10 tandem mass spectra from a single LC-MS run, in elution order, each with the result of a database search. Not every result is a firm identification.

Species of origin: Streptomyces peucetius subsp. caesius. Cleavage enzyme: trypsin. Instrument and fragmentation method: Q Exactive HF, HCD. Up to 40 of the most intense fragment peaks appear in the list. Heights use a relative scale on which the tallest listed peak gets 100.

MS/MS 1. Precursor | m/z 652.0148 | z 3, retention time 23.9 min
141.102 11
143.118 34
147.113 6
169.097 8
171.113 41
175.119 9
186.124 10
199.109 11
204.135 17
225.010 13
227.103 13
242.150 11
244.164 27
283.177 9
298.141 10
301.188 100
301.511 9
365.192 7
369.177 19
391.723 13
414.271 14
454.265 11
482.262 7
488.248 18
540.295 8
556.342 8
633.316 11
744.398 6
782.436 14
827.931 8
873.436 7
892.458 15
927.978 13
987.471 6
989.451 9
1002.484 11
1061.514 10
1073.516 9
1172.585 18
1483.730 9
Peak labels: -
Leading candidate: no confident match

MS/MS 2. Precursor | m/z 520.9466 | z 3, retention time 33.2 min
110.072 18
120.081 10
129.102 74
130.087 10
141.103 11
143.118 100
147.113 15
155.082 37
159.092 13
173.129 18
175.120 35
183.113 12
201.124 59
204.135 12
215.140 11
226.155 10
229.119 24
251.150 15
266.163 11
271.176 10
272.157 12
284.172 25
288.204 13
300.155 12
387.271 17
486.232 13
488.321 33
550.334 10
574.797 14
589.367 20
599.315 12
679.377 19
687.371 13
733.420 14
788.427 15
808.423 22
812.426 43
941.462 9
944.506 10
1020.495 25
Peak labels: 143.118 is a1+, 175.120 is y1+, 271.176 is b4++, 272.157 is a2+, 288.204 is y2+, 300.155 is b2+, 387.271 is y3+, 488.321 is y4+, 574.797 is y11++, 589.367 is y5+, 733.420 is y7+, 1020.495 is y10+
Leading candidate: (+57.02)-IELKGDDGSTTVLR
Match probability: 0.70
Lower-ranked matches: anything else [0.30]

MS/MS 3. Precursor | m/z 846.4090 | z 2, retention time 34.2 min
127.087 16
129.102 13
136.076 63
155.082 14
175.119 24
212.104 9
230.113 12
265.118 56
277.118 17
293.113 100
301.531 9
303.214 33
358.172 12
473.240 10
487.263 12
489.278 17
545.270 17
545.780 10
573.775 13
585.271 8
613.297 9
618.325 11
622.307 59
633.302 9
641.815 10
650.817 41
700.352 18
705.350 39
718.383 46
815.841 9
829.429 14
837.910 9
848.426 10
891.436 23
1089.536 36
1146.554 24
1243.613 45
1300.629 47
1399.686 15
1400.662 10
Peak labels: 127.087 is internal GP-CO, 129.102 is y1-H2O+, 136.076 is Y immonium, 155.082 is internal GP, 212.104 is internal GPG, 265.118 is a2+, 293.113 is b2+, 303.214 is y2+, 489.278 is y4+, 545.270 is y9++, 573.775 is y10++, 585.271 is b6-H2O+, 613.297 is y11-H2O++, 618.325 is y5+, 622.307 is y11++, 641.815 is y12-H2O++, 650.817 is y12++, 700.352 is y13++, 705.350 is y6+, 891.436 is y7+, 1089.536 is y9+, 1146.554 is y10+, 1243.613 is y11+, 1300.629 is y12+, 1399.686 is y13+
Leading candidate: YQ(+0.98)VGPGPTWSEADRK
Match probability: 0.90
Lower-ranked matches: -
Precursor mass error: +4.9 ppm
Bond coverage: 10 of 14

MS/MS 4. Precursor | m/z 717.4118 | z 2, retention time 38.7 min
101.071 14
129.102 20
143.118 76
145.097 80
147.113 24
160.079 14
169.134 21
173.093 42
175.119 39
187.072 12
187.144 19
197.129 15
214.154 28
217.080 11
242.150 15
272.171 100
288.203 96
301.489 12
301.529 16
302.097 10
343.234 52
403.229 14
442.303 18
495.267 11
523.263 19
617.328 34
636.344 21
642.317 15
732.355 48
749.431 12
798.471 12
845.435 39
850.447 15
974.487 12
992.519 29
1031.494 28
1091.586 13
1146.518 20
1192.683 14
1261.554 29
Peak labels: 129.102 is y1-H2O+, 143.118 is a1+, 147.113 is y1+, 214.154 is a2+, 242.150 is b2+, 343.234 is y3+, 442.303 is y4+, 495.267 is a5+, 523.263 is b5+, 636.344 is b6+, 749.431 is b7+, 798.471 is y8+, 992.519 is b10+, 1091.586 is b11+
Leading candidate: (+57.02)-IASGHLLGADVPVK
Match probability: 0.65
Lower-ranked matches: anything else [0.35]

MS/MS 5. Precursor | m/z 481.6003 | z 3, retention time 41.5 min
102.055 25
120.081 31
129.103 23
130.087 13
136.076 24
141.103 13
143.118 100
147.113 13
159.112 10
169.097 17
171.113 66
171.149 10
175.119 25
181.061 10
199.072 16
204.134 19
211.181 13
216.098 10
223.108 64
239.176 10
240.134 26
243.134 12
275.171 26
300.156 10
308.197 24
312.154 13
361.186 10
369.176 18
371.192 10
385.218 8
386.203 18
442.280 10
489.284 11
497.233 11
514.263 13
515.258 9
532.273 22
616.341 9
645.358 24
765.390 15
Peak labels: -
Leading candidate: unassigned

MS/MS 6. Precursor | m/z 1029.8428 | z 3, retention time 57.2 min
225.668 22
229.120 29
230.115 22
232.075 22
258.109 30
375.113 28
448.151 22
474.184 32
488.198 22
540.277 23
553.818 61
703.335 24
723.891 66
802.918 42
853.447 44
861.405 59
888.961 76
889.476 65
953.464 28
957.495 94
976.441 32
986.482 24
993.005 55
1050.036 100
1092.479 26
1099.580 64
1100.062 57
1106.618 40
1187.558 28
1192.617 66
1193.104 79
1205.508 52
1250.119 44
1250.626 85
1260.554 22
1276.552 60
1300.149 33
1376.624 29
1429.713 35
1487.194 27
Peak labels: 229.120 is b2+, 230.115 is internal ATG, 375.113 is internal DGSD, 488.198 is b5+, 553.818 is y9++, 723.891 is y13++, 802.918 is y15++, 853.447 is y16++, 888.961 is y17++, 957.495 is y18++, 993.005 is y19++, 1050.036 is y20++, 1099.580 is y21++, 1106.618 is y9+, 1192.617 is y22++, 1250.119 is y23++, 1250.626 is y23++ isotope
Leading candidate: IDGSDVDWVNAHATGTPAGDLAEFTTLRR as its M+2 isotope
Match probability: 0.90
Lower-ranked matches: -
Bond coverage: 13 of 28

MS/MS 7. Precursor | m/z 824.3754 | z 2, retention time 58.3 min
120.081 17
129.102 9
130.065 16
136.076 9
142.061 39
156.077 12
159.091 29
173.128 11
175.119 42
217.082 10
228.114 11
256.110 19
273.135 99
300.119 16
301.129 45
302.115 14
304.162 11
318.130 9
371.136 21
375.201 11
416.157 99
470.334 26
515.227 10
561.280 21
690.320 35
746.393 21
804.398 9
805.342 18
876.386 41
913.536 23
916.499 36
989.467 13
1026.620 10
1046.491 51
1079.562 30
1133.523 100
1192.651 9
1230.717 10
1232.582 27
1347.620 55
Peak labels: 159.091 is W immonium, 175.119 is y1+, 273.135 is a2+, 301.129 is b2+, 302.115 is internal WD, 304.162 is y2+, 375.201 is y3+, 416.157 is b3+, 515.227 is b4+, 561.280 is y4+, 690.320 is y5+, 805.342 is y6+, 876.386 is y7+, 989.467 is y8+, 1046.491 is y9+, 1133.523 is y10+, 1232.582 is y11+, 1347.620 is y12+
Leading candidate: (+57.02)-GWDVSGLADEWAER
Match probability: 0.65
Lower-ranked matches: anything else [0.35]

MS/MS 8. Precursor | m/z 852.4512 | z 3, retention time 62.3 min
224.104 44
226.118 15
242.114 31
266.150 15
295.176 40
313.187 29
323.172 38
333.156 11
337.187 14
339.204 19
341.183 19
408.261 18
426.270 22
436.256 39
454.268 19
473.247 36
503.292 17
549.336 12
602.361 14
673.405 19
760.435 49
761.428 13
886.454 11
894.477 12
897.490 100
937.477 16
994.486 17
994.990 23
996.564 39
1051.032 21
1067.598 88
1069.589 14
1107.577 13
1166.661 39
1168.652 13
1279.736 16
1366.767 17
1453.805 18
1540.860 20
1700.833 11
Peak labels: 224.104 is b3-H2O+, 242.114 is b3+, 313.187 is a4+, 323.172 is b4-H2O+, 341.183 is b4+, 426.270 is a5+, 436.256 is b5-H2O+, 454.268 is b5+, 503.292 is y4+, 549.336 is b6-H2O+, 602.361 is y5+, 673.405 is y6+, 760.435 is y7+, 886.454 is y17++, 897.490 is y8+, 994.486 is y19++, 994.990 is y19++ isotope, 996.564 is y9+, 1051.032 is y20++, 1067.598 is y10+, 1107.577 is y21++, 1166.661 is y11+, 1279.736 is y12+, 1366.767 is y13+, 1453.805 is y14+, 1540.860 is y15+
Leading candidate: GPSVLIDTAC(+57.02)SSSLVAVHSAVQSLR as its M+1 isotope
Match probability: 0.99
Lower-ranked matches: -
Bond coverage: 17 of 24

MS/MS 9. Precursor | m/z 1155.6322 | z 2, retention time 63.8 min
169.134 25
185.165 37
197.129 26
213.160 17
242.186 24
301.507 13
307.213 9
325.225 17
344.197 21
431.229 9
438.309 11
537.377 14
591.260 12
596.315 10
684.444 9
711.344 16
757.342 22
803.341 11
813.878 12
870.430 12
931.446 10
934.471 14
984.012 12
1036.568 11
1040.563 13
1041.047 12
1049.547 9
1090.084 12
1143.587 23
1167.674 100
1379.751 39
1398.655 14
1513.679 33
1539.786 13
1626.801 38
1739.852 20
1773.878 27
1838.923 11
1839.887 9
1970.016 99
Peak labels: 169.134 is internal PV-CO, 185.165 is a2+, 197.129 is internal PV, 213.160 is b2+, 242.186 is internal LK, 325.225 is internal KPV, 344.197 is internal PVF, 431.229 is internal PVFS, 438.309 is b4+, 537.377 is b5+, 591.260 is internal PVFSC(+57.02), 596.315 is internal PIRGGD, 684.444 is b6+, 984.012 is b18++, 1040.563 is b19++, 1041.047 is y19-NH3++, 1049.547 is y19++, 1090.084 is b20++, 1143.587 is b10+, 1167.674 is y11+, 1379.751 is y13+, 1539.786 is y14+, 1626.801 is y15+, 1773.878 is y16+, 1970.016 is y18+
Leading candidate: VLKPVFSC(+57.02)PDPIRGGDDILVL
Match probability: 0.99
Lower-ranked matches: -
Precursor mass error: +2.0 ppm
Bond coverage: 11 of 20

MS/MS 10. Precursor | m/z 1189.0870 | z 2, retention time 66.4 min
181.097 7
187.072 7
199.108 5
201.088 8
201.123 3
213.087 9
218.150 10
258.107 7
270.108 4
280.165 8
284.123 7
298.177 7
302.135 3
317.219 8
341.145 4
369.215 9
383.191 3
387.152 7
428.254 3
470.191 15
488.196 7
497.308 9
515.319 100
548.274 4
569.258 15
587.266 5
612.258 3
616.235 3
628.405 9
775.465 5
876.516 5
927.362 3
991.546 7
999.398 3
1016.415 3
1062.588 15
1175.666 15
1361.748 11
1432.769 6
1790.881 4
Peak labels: 181.097 is internal PT-H2O, 187.072 is b2+, 199.108 is internal PT, 201.088 is internal AE, 201.123 is y2-NH3+, 218.150 is y2+, 258.107 is b3+, 280.165 is internal PTV-H2O, 284.123 is internal AET-H2O, 298.177 is internal PTV, 302.135 is internal AET, 317.219 is y3+, 369.215 is internal PTVA, 387.152 is b4+, 470.191 is b5-H2O+, 488.196 is b5+, 497.308 is y5-H2O+, 515.319 is y5+, 569.258 is b6-H2O+, 587.266 is b6+, 628.405 is y6+, 775.465 is y7+, 876.516 is y8+, 927.362 is b9-H2O+, 991.546 is y9+, 999.398 is b10-NH3+, 1016.415 is b10+, 1062.588 is y10+, 1175.666 is y11+, 1361.748 is y12+, 1432.769 is y13+, 1790.881 is y16+
Leading candidate: N(+0.98)AAETVNDEAWLADTFIPTVAK
Match probability: 0.98
Lower-ranked matches: -
Precursor mass error: +4.6 ppm
Bond coverage: 16 of 21